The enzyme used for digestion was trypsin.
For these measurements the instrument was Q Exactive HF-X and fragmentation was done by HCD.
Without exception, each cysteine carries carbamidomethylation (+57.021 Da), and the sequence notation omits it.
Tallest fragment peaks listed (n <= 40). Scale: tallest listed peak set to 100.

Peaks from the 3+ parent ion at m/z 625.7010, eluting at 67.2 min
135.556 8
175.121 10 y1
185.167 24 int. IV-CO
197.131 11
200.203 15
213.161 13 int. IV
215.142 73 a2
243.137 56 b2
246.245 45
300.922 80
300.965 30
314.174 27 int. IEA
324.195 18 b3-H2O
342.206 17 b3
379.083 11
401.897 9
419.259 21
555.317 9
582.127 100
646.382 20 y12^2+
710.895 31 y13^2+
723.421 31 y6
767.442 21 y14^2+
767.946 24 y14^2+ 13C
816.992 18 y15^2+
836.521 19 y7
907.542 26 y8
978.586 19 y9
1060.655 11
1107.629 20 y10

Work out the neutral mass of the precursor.
It is 1874.081 Da, since (m/z − 1.00728) × 3 gives that value.

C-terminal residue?
The residue is arginine (R).

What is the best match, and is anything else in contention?
* EIVIEALEAALVSAYKR (confidence 0.99)

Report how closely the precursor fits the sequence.
Computed m/z 625.6910, giving +15.9 ppm error.

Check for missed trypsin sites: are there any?
The sequence shows 1: after K16.